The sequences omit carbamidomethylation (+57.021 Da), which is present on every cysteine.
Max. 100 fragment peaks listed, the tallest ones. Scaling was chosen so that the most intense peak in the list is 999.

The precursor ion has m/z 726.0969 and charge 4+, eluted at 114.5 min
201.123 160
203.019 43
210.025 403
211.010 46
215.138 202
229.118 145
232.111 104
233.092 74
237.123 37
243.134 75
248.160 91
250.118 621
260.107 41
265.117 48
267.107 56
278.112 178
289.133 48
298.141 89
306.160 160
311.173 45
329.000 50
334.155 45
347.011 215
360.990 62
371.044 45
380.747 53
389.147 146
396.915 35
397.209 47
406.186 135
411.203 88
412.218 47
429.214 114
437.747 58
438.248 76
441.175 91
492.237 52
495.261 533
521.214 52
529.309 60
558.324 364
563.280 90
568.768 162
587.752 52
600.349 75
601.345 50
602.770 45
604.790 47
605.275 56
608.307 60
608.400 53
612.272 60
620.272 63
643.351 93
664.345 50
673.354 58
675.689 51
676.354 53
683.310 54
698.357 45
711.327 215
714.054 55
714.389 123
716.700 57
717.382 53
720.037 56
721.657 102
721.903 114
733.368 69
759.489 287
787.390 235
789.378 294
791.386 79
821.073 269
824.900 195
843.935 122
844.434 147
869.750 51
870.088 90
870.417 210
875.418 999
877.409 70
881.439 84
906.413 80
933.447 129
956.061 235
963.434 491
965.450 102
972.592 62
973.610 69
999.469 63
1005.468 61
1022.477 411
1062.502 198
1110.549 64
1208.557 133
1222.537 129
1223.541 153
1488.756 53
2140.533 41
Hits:
* NYYTPDRMVLAGVGVEHEHLVDCAR (99%)
Mods: only the fixed ones
Molecular formula: C125H193N37O39S2
Precursor mass error: -3.9 ppm
Explained intensity: 32%
Bonds covered: 15 of 24
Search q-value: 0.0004
Protein: Mitochondrial-processing peptidase subunit alpha (PMPCA, Q10713)
Position in protein: 244-268
Protein's organism: Homo sapiens
Annotated peaks: y3+ at 406.19 | y4+ at 521.21 | y5+ at 620.27 | y6+ at 733.37 | y7+ at 870.42 | y8+ at 999.47 | y9++ at 568.77 | y12++ at 711.33 | y14++ at 789.38 | y15++ at 824.90 | y16++ at 881.44 | y19+++ at 716.70 | y21+++ at 787.39 | y22+++ at 821.07 | y23+++ at 875.42 | b2+ at 278.11 | b3+ at 441.18 | b2-H2O+ at 260.11 | a2+ at 250.12
Likely interfering peptide: ELWFSDDPNVTK (2+), giving b2+ at 243.13 | y2+ at 248.16 | b3+ at 429.21 | y5+ at 558.32 | y6+ at 673.35 | y9+ at 1022.48 | y10+ at 1208.56

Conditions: The study covers Homo sapiens and Mus musculus. Enzymatic digestion was performed using trypsin. What were the spectra measured on? Q Exactive.